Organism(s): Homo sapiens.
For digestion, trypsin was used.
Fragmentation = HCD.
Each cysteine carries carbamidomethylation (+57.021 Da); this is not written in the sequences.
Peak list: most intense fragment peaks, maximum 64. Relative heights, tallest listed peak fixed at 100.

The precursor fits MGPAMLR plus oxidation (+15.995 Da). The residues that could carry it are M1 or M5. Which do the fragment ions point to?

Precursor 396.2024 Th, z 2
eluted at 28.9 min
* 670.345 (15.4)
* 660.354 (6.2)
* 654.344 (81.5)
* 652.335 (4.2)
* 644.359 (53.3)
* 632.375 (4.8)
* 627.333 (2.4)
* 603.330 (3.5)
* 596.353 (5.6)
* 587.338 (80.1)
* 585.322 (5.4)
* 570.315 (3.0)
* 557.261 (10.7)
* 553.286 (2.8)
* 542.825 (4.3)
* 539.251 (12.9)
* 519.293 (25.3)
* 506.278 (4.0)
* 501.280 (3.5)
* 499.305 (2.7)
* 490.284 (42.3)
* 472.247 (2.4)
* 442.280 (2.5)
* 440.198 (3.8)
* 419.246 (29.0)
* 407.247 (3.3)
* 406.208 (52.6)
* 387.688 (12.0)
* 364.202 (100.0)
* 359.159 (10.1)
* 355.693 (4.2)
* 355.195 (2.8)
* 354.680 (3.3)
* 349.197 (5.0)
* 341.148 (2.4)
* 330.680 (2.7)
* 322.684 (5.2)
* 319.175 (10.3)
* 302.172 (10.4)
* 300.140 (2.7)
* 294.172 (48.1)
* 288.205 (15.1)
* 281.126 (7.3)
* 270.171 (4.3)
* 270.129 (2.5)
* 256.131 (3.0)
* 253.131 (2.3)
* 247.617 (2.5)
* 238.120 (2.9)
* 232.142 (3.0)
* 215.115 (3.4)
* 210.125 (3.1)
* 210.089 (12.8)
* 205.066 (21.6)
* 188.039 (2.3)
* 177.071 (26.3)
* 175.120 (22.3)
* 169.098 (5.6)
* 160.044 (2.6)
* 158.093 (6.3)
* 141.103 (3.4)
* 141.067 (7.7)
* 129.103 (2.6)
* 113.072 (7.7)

Checked against y5²⁺ at 294.172, y5 at 587.338 and y6 at 644.359: M1 fits, no fit for M5. Modified at M1: M[+15.9949]GPAMLR.

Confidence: confident, 99%
Assigned peaks: 141.07 b2-CH4SO, 141.10 internal-PA-CO, 158.09 y1-NH3, 169.10 internal-PA, 175.12 y1, 177.07 a2, 205.07 b2, 238.12 b3-CH4SO, 288.21 y2, 294.17 y5²⁺, 300.14 internal-PAM, 322.68 y6²⁺, 364.20 parent-CH4SO²⁺, 387.69 parent-NH3²⁺, 419.25 y3, 440.20 b5-CH4SO, 490.28 y4, 553.29 b6-CH4SO, 570.32 y5-NH3, 587.34 y5, 627.33 y6-NH3, 644.36 y6